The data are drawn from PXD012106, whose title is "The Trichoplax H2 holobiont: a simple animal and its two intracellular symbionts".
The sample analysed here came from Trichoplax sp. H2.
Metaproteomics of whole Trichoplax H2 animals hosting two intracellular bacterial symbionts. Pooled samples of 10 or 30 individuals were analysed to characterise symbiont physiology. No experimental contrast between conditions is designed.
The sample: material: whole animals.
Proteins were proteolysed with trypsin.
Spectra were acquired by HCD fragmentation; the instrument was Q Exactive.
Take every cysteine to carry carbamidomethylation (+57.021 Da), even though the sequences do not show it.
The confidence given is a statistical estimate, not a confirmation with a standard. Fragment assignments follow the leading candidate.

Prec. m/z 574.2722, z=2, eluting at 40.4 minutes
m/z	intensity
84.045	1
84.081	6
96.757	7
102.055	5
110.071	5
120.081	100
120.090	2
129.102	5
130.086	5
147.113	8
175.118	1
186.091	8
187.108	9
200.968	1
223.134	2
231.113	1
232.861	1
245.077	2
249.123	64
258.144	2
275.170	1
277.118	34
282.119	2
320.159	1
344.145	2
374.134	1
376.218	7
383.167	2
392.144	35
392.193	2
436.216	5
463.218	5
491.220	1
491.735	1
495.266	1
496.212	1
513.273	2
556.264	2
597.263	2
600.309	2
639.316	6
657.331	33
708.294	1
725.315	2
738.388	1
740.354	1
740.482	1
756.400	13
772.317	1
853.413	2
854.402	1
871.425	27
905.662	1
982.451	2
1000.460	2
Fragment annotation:
mz,ion
147.11,y1+
275.17,y2+
376.22,y3+
513.27,y4+
600.31,y5+
657.33,y6+
756.40,y7+
871.43,y8+
436.22,y8++
1000.46,y9+
277.12,b2+
392.14,b3+
491.22,b4+
772.32,b7+
129.10,y1-H2O+
130.09,y1-NH3+
258.14,y2-NH3+
495.27,y4-H2O+
639.32,y6-H2O+
320.16,y6-H2O++
738.39,y7-H2O+
853.41,y8-H2O+
854.40,y8-NH3+
982.45,y9-H2O+
491.74,y9-H2O++
374.13,b3-H2O+
249.12,a2+
463.22,a4+
245.08,ED internal
282.12,GSH internal
344.15,EDV internal
383.17,GSHT internal
84.05,imm(E-H2O)
84.08,imm(K-NH3)
102.06,imm(E)
110.07,imm(H)
120.08,imm(F)
Top hit: FEDVGSHTQK (very high)
Chemical formula: C49H74N14O18; Mass error: -0.6 ppm; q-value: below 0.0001; Residues whose order the peaks leave open: none